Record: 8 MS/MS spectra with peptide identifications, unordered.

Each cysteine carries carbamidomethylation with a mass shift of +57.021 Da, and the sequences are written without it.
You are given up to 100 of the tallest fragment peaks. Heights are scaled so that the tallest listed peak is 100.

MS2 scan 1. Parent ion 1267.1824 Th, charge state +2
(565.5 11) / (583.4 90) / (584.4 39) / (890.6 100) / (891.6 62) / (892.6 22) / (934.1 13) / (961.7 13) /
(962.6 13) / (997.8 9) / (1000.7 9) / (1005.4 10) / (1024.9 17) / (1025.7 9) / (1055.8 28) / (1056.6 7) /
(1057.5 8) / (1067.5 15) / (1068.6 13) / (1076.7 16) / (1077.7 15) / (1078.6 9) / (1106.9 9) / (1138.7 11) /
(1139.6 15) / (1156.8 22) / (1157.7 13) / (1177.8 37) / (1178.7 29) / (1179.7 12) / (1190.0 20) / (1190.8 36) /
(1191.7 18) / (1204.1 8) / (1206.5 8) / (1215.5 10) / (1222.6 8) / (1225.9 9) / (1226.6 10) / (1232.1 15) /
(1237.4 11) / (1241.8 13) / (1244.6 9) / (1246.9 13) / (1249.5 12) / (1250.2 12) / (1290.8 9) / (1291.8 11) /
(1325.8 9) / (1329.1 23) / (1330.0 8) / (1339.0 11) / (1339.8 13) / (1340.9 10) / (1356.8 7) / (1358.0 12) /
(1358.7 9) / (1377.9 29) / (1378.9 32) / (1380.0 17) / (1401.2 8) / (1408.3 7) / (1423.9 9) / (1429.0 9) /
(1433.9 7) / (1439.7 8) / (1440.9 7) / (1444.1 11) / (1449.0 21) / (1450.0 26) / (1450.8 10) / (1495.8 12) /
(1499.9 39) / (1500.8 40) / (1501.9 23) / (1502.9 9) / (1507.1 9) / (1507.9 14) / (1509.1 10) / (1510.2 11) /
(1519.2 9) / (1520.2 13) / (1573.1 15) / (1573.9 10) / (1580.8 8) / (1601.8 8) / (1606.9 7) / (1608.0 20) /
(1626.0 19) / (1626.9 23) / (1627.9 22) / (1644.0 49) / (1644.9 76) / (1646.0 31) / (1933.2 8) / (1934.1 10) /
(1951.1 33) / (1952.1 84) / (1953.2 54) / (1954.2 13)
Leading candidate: VSWLAEQLSAASLTDAPPIPPELK
Assignment confidence: 0.90
Fragment matches: {"583.4": "y5", "584.4": "y5 isotope", "890.6": "y8", "891.6": "y8 isotope", "961.7": "y9", "1024.9": "y20++", "1076.7": "y10", "1138.7": "b11-H2O", "1139.6": "b11-NH3", "1156.8": "b11", "1157.7": "b11 isotope", "1177.8": "y11", "1178.7": "y11 isotope", "1290.8": "y12", "1339.8": "b13-NH3", "1340.9": "b13-NH3 isotope", "1356.8": "b13", "1377.9": "y13", "1439.7": "b14-H2O", "1449.0": "y14", "1606.9": "y16", "1626.0": "b16-H2O", "1626.9": "b16-NH3", "1627.9": "b16-NH3 isotope", "1644.0": "b16", "1951.1": "b19"}

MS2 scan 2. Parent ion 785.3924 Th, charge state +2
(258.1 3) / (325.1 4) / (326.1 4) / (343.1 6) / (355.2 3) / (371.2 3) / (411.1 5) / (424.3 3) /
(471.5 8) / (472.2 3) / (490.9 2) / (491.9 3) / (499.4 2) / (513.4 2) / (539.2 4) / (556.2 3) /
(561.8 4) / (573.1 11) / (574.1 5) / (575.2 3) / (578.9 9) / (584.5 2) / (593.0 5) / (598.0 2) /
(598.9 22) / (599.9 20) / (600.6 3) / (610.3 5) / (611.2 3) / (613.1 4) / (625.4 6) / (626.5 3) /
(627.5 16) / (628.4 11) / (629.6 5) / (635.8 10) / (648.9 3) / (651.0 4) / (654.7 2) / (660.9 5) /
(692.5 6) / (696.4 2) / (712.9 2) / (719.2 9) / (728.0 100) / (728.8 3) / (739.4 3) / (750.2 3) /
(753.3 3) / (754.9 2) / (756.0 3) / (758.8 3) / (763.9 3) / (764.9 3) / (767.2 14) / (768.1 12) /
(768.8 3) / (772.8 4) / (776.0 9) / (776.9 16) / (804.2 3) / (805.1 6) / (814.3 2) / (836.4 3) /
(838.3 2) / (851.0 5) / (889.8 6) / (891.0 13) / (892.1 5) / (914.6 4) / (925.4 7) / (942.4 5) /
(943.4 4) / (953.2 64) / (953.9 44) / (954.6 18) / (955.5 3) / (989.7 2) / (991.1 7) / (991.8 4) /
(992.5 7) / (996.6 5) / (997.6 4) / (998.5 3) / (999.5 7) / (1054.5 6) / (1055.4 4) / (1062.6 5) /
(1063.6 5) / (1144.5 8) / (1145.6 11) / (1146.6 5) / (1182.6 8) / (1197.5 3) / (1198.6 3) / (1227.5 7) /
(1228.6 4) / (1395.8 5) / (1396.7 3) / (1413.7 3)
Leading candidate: DAALQEWEAGRPAR
Assignment confidence: 0.99
Fragment matches: {"258.1": "b3", "371.2": "b4", "627.5": "y6", "728.0": "y13++", "814.3": "b7", "1227.5": "b11", "1228.6": "b11 isotope", "1395.8": "b13", "1396.7": "b13 isotope"}

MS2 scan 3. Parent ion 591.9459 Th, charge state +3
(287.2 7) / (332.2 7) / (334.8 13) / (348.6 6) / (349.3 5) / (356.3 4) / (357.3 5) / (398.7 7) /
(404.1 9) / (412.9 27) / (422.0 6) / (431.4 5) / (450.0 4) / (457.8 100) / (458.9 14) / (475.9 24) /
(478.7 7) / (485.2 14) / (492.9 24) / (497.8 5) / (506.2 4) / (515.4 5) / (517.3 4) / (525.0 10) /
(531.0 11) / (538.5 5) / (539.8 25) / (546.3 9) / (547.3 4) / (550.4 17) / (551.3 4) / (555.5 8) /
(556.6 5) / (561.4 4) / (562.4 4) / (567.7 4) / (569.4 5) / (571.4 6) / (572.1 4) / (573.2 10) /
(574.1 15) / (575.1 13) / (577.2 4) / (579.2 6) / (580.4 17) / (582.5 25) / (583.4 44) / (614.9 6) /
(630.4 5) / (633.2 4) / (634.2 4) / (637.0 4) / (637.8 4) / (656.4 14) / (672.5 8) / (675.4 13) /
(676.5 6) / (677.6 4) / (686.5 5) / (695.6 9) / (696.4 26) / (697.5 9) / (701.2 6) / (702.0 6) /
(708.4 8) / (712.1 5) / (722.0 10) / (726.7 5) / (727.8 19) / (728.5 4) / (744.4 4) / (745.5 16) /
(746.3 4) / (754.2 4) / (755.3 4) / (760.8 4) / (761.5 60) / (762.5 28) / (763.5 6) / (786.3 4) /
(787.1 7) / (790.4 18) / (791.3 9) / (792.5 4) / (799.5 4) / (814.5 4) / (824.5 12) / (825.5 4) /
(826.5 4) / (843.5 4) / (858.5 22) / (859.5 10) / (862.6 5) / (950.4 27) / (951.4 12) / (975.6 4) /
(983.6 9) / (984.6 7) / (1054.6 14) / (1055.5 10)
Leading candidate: ALHAGFVQCDEDVNAK
Assignment confidence: 0.99
Fragment matches: {"332.2": "y3", "412.9": "b8++", "431.4": "y4", "475.9": "y8++", "492.9": "b9++", "539.8": "y9++", "546.3": "y5", "547.3": "y5 isotope", "550.4": "b10++", "672.5": "b12++", "675.4": "y6", "676.5": "y6 isotope", "696.4": "b7", "697.5": "b7 isotope", "722.0": "b13++", "790.4": "y7", "791.3": "y7 isotope", "824.5": "b8", "825.5": "b8 isotope", "950.4": "y8", "951.4": "y8 isotope"}

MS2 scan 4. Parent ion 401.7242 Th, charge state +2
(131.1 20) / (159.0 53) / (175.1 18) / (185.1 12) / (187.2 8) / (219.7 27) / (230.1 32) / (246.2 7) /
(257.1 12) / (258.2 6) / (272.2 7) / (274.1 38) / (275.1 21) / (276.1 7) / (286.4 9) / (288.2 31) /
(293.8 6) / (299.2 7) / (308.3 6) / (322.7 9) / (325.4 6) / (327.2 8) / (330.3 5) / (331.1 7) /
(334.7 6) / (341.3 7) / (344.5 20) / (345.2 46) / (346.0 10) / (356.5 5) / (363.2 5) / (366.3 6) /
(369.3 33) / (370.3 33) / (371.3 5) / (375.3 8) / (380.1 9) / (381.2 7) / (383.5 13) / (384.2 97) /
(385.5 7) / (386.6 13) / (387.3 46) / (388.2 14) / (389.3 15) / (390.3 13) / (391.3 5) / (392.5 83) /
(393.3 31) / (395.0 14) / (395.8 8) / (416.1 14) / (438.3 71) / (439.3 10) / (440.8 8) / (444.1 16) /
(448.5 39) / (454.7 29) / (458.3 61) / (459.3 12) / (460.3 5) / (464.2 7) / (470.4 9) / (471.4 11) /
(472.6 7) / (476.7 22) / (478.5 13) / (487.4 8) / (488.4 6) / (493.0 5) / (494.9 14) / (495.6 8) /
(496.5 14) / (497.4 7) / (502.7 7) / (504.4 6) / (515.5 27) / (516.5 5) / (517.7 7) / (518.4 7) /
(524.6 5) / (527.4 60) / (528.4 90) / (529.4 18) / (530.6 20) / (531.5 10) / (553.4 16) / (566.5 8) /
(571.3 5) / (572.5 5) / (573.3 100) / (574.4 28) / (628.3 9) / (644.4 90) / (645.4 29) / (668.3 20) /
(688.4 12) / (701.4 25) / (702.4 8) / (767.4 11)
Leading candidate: TGADAVLR
Assignment confidence: 0.99
Fragment matches: {"131.1": "a2", "159.0": "b2", "175.1": "y1", "230.1": "b3", "288.2": "y2", "322.7": "y6++", "327.2": "b4-H2O", "345.2": "b4", "369.3": "y3-H2O", "387.3": "y3", "388.2": "y3 isotope", "392.5": "p-H2O++", "416.1": "b5", "458.3": "y4", "459.3": "y4 isotope", "573.3": "y5", "574.4": "y5 isotope", "628.3": "b7", "644.4": "y6", "645.4": "y6 isotope", "701.4": "y7", "702.4": "y7 isotope"}

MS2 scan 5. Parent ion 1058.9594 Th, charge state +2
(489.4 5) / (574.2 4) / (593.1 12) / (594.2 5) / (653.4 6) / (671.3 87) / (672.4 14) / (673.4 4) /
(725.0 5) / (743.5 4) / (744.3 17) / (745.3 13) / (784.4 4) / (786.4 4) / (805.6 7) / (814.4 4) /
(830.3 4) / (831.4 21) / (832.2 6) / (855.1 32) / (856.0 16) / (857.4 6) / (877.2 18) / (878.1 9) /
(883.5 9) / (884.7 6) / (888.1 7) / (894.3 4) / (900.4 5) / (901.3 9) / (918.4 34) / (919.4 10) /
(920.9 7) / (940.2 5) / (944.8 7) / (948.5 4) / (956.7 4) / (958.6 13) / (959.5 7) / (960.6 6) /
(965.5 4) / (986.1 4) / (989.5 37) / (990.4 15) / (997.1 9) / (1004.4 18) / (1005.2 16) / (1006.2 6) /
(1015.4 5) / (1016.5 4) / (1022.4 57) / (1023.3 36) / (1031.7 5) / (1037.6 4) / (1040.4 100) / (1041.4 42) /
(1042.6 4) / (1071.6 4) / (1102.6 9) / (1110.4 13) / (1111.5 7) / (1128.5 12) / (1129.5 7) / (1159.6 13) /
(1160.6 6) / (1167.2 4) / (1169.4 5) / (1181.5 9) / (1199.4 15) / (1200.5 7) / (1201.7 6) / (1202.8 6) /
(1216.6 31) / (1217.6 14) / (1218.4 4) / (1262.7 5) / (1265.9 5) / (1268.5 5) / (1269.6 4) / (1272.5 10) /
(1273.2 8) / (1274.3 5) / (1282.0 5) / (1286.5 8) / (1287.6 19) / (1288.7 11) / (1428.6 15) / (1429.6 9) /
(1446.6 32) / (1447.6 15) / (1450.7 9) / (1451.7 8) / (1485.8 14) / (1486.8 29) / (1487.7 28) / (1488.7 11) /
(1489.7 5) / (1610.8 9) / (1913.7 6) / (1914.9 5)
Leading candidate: EVDYCYAGGLASCPPCLGK
Assignment confidence: 0.99
Fragment matches: {"574.2": "y5", "653.4": "y6-H2O", "671.3": "y6", "672.4": "y6 isotope", "830.3": "b6", "831.4": "y7", "832.2": "y7 isotope", "900.4": "y8-H2O", "901.3": "b7", "918.4": "y8", "919.4": "y8 isotope", "940.2": "b8-H2O", "989.5": "y9", "990.4": "y9 isotope", "1015.4": "b9", "1102.6": "y10", "1110.4": "b10-H2O", "1111.5": "b10-H2O isotope", "1128.5": "b10", "1129.5": "b10 isotope", "1159.6": "y11", "1160.6": "y11 isotope", "1181.5": "b11-H2O", "1199.4": "b11", "1200.5": "b11 isotope", "1216.6": "y12", "1217.6": "y12 isotope", "1268.5": "b12-H2O", "1286.5": "b12", "1287.6": "y13", "1288.7": "y13 isotope", "1428.6": "b13-H2O", "1429.6": "b13-H2O isotope", "1446.6": "b13", "1447.6": "b13 isotope", "1450.7": "y14", "1451.7": "y14 isotope", "1610.8": "y15", "1913.7": "b17"}

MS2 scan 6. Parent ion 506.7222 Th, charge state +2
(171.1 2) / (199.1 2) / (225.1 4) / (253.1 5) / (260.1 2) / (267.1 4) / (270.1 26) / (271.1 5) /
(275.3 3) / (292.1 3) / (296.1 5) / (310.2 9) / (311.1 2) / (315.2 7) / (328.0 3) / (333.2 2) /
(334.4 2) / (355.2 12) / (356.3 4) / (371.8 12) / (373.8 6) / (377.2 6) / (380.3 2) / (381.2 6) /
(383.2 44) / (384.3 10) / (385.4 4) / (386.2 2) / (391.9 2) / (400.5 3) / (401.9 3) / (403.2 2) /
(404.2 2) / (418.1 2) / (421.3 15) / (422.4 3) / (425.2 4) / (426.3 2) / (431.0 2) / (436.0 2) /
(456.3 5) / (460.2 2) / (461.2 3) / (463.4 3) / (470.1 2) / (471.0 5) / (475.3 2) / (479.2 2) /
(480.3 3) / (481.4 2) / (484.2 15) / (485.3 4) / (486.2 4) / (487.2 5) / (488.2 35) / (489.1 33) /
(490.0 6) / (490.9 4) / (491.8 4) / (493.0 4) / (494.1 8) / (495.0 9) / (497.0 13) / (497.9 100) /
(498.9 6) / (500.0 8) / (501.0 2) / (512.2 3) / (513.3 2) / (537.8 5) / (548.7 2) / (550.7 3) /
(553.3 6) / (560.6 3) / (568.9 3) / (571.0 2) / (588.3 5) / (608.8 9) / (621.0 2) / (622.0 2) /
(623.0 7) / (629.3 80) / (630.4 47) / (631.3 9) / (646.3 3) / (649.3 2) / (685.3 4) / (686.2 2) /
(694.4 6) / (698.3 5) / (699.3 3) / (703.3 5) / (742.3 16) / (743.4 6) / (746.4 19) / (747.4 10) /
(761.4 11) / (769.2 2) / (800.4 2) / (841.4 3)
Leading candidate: QDAWSDYK
Assignment confidence: 0.95
Fragment matches: {"310.2": "y2", "315.2": "b3", "425.2": "y3", "484.2": "b4-NH3", "485.3": "b4-NH3 isotope", "494.1": "y4-H2O", "497.9": "p-H2O++", "512.2": "y4", "588.3": "b5", "685.3": "b6-H2O", "698.3": "y5", "703.3": "b6"}

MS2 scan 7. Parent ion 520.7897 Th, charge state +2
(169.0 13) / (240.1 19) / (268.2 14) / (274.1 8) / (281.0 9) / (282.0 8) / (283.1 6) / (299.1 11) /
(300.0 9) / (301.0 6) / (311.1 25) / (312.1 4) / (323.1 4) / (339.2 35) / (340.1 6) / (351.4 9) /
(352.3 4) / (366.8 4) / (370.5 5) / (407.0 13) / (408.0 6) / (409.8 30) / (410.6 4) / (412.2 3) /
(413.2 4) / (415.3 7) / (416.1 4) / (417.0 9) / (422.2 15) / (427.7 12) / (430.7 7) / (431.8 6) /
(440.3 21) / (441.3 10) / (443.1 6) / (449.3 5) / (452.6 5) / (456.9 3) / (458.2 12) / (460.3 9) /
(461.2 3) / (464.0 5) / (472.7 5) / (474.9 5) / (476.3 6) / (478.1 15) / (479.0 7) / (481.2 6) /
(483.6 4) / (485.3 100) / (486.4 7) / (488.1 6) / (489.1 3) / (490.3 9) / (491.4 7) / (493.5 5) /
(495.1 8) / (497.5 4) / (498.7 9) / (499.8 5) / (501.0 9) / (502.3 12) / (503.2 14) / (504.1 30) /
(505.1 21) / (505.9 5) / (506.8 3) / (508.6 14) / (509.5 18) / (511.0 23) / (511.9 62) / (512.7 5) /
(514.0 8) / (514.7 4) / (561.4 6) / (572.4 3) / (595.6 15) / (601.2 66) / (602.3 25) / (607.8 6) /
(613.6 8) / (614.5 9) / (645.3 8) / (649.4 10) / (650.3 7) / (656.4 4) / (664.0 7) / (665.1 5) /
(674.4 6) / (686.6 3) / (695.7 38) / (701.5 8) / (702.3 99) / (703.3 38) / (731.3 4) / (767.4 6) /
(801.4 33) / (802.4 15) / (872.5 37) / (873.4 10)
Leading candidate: APAVTPSAAAGK
Assignment confidence: 0.99
Fragment matches: {"169.0": "b2", "240.1": "b3", "311.1": "a4", "339.2": "b4", "412.2": "a5", "422.2": "b5-H2O", "440.3": "b5", "485.3": "y11++", "511.9": "p-H2O++", "601.2": "y7", "602.3": "y7 isotope", "702.3": "y8", "703.3": "y8 isotope", "801.4": "y9", "802.4": "y9 isotope", "872.5": "y10", "873.4": "y10 isotope"}

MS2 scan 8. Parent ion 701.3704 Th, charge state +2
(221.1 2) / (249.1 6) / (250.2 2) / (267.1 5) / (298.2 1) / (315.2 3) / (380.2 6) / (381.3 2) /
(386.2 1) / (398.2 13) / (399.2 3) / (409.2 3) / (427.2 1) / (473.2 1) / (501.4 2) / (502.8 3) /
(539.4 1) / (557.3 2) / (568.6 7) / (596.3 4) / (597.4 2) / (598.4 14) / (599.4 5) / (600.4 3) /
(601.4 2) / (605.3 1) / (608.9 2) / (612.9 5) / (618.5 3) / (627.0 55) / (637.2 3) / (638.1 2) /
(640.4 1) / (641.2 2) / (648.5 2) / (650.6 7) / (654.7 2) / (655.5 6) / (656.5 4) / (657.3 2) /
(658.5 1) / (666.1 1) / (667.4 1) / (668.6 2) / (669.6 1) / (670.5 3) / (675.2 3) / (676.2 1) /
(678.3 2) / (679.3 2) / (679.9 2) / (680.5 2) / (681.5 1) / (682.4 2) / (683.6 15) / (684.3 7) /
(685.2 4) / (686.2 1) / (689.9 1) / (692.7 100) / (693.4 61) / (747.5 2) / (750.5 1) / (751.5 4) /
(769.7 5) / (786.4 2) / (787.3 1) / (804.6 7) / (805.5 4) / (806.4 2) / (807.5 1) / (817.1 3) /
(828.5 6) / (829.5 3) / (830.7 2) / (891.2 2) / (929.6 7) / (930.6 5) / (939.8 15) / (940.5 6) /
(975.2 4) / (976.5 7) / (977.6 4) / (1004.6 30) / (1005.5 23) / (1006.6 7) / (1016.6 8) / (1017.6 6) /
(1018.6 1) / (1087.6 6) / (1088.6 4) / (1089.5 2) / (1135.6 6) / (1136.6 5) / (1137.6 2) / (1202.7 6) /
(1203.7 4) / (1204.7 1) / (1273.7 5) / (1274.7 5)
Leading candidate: KADASTETPGGVLR
Assignment confidence: 0.99
Fragment matches: {"315.2": "b3", "557.3": "b6-NH3", "598.4": "y6", "599.4": "y6 isotope", "692.7": "p-H2O++", "804.6": "b8", "805.5": "b8 isotope", "828.5": "y8", "829.5": "y8 isotope", "929.6": "y9", "940.5": "b10-H2O", "1016.6": "y10", "1017.6": "y10 isotope", "1087.6": "y11", "1088.6": "y11 isotope", "1202.7": "y12", "1203.7": "y12 isotope", "1273.7": "y13", "1274.7": "y13 isotope"}

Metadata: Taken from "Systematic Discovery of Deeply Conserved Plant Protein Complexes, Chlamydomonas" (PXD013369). Derived from Chlamydomonas reinhardtii. enzyme=trypsin. Low-resolution MS/MS; allow 0.5 m/z on fragment masses.